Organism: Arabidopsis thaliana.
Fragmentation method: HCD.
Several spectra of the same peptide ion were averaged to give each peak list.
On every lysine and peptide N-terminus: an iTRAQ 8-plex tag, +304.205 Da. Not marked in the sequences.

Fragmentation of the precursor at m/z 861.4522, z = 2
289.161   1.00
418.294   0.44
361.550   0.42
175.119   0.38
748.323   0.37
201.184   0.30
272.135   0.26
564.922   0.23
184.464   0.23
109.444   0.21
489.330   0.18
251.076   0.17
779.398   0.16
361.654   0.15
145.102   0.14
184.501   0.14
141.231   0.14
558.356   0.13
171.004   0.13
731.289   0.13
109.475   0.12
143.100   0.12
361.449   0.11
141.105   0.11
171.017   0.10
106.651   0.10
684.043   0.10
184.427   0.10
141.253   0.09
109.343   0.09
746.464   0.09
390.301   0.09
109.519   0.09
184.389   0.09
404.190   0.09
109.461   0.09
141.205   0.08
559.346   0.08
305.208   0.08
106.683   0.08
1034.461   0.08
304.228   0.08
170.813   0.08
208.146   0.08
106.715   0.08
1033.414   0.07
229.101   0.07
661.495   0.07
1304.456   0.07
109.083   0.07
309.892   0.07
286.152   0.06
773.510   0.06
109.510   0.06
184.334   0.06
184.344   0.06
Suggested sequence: LASIGLDNTEDNR (prob. 99%)
PTMs: only the fixed ones | Elemental formula: C64[13C]7H120N21[15N]O27 | Calculated monoisotopic mass: 1720.8898 Da | Intensity explained: 39% | Backbone bonds with an ion: 7 of 12 | Source protein: Fructose-bisphosphate aldolase 3, chloroplastic (FBA3, Q9ZU52) | Protein positions: 76-88
Peaks accounted for:
y1 175.119
y2-NH3 272.135
y2 289.161
intact tag 305.208
a1 390.301
y3 404.190
b1 418.294
b2 489.330
b3-H2O 558.356
y6-NH3 731.289
b5 746.464
y6 748.323